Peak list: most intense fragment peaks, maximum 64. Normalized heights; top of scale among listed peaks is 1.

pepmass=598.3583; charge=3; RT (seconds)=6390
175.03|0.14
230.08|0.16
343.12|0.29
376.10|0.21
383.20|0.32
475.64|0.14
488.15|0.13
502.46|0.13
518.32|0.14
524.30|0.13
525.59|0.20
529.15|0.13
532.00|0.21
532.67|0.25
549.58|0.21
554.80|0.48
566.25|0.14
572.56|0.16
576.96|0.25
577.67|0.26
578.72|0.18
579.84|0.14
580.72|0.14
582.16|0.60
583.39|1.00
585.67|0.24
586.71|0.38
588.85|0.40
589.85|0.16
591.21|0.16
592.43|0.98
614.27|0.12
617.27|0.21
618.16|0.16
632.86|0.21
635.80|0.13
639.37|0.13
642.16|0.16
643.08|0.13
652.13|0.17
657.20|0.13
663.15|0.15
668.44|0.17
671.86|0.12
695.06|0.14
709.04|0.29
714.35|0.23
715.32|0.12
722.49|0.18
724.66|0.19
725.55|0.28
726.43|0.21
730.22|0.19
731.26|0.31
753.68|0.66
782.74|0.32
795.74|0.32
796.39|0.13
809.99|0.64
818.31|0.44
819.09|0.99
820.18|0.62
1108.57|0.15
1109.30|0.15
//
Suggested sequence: [TMT6plex]-LGERPPALLGSQGLR
ID confidence: 99%
Modifications: a TMT 6/10/11-plex tag on the N-terminus
Formula: C76[13C]4H138N23[15N]O22
Theoretical neutral mass: 1792.0522 Da
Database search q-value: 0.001
Labelled peaks: {"y1": 175.03, "b1 or b4^2": 343.12, "b7^2": 475.64, "b3": 529.15, "b8^2": 532.67, "y11^2": 554.80, "b9^2": 588.85, "precursor-H2O^3": 592.43, "y6": 617.27, "y12^2": 632.86, "b11-H2O^2": 652.13, "b4-NH3": 668.44, "y7": 730.22, "b13^2": 753.68, "b14^2": 809.99, "y11": 1108.57}

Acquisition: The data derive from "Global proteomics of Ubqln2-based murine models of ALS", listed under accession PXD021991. The study's record names Homo sapiens and Mus musculus. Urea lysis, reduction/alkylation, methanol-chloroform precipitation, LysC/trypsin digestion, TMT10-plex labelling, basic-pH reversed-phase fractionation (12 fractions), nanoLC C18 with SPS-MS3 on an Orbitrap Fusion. Conditions of this sample: material: hippocampus; tmt channels: Ubqln2 knockout and wild type littermates mixed; method: TMT10-plex SPS-MS3, Orbitrap Fusion; fraction: 12. Protease for the digest: trypsin. Fragmentation | CID. Fragments were measured at unit resolution, so match them within 0.5 m/z.